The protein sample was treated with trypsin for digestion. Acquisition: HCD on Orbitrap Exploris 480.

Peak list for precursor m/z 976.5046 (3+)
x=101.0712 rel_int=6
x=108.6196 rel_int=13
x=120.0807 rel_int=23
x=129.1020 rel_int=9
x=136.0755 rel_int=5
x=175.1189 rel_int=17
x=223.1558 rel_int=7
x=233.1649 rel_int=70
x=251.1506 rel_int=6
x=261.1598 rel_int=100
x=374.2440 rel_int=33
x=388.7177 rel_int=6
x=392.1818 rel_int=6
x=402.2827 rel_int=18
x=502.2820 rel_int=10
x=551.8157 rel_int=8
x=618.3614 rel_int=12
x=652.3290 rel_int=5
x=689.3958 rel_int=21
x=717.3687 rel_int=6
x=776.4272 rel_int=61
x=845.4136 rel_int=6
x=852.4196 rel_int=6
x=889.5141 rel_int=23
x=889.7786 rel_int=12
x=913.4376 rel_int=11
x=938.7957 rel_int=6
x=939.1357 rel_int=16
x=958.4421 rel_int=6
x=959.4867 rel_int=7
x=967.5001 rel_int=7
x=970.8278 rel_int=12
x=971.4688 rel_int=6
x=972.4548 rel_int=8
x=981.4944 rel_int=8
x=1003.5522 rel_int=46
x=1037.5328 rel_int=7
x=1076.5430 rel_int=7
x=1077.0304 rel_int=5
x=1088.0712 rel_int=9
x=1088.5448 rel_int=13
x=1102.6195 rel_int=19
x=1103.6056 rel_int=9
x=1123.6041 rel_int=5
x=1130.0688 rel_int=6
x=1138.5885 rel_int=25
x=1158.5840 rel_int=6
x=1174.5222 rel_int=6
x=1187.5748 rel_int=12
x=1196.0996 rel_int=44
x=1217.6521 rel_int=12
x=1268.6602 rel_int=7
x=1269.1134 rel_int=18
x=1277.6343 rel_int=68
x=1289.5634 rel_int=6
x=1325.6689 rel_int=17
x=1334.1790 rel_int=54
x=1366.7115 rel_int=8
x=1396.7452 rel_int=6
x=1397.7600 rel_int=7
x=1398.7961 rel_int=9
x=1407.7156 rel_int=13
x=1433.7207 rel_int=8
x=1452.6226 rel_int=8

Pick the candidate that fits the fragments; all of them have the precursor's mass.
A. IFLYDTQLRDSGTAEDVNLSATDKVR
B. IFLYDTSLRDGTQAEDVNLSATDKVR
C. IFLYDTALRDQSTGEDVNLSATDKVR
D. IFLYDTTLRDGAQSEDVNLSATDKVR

Candidate D. Matched b and y ions: 24 for A, 24 for B, 23 for C and 30 for D.

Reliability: 90%
Assignments:
m/z 261.1598: b2
m/z 233.1649: a2
m/z 1277.6343: y23^2
m/z 776.4272: y7
m/z 1334.1790: y24^2
m/z 1003.5522: y9
m/z 1196.0996: y22^2
m/z 374.2440: b3
m/z 1138.5885: y21^2
m/z 889.5141: y8
m/z 120.0807: Imm-F
m/z 689.3958: y6
m/z 1102.6195: y10
m/z 402.2827: y3
m/z 1269.1134: y23-NH3^2
m/z 175.1189: y1
m/z 1325.6689: y24-NH3^2
m/z 1407.7156: y25^2
m/z 1187.5748: y22-NH3^2
m/z 970.8278: p-NH3^3
m/z 618.3614: y5
m/z 889.7786: y24^3
m/z 1217.6521: y11
m/z 913.4376: b16^2
m/z 502.2820: y9^2
m/z 1088.0712: y20^2
m/z 551.8157: y10^2
m/z 1366.7115: b12
m/z 1433.7207: y13
m/z 1076.5430: b19^2
m/z 967.5001: b8
m/z 1037.5328: y19^2
m/z 388.7177: y7^2
m/z 717.3687: y13^2
m/z 1130.0688: y21-NH3^2
m/z 845.4136: y16^2
m/z 392.1818: int. LYD
m/z 101.0712: Imm-Q
m/z 652.3290: b5
m/z 136.0755: Imm-Y
m/z 1123.6041: b9